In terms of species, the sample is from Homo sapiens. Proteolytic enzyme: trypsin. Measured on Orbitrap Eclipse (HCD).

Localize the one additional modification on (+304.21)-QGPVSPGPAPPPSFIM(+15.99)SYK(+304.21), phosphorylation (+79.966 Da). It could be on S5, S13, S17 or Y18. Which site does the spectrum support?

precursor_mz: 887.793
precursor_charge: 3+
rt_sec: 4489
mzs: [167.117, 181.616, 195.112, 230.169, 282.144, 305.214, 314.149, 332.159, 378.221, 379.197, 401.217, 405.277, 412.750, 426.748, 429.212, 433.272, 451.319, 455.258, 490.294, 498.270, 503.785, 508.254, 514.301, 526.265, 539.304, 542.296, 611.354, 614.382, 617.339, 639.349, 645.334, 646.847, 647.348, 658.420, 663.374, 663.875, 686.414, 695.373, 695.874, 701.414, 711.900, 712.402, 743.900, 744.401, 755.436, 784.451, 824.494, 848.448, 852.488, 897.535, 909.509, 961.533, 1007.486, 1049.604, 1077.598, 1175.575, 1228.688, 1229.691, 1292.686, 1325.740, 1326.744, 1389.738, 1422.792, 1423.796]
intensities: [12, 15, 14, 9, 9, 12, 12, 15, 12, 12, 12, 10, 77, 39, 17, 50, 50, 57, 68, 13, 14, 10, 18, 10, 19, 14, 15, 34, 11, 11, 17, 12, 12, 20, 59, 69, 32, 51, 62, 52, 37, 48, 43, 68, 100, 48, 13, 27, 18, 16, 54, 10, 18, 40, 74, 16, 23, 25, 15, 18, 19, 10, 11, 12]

The modification is assigned to S5: (+304.21)-QGPVS(+79.97)PGPAPPPSFIM(+15.99)SYK(+304.21). There is a fit between y9(2+) at 695.373, y10(2+) at 743.900 and b7 at 1007.486 and S5, and none between y9(2+) at 695.373, y10(2+) at 743.900 and b7 at 1007.486 and S13. On the basis of y9(2+) at 695.373, y3 at 701.414 and y10(2+) at 743.900, the site that fits is S5, not S17. Supporting ion data: y9(2+) at 695.373, y3 at 701.414 and y10(2+) at 743.900. Fit: S5, not Y18.

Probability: 99%
Annotation:
167.117 int PP-28
195.112 int PP
282.144 int PPS
305.214 tag ion
314.149 int PSF-18
332.159 int PSF
379.197 int PPPS
405.277 a1
429.212 int PPSF
433.272 b1
451.319 y1
490.294 b2
526.265 int PPPSF
542.296 int PPSFI
614.382 y2
639.349 int PPPSFI
646.847 y8(2+)
647.348 y8(2+) isotope
658.420 a4
663.374 y9-64(2+)
663.875 y9-64(2+) isotope
686.414 b4
695.373 y9(2+)
695.874 y9(2+) isotope
701.414 y3
711.900 y10-64(2+)
712.402 y10-64(2+) isotope
743.900 y10(2+)
744.401 y10(2+) isotope
755.436 b5-98
784.451 y4-64
848.448 y4
852.488 b6-98
897.535 y5-64
909.509 b7-98
961.533 y5
1007.486 b7
1077.598 b9-98
1175.575 b9
1228.688 y8-64
1229.691 y8-64 isotope
1292.686 y8
1325.740 y9-64
1326.744 y9-64 isotope
1389.738 y9
1422.792 y10-64
1423.796 y10-64 isotope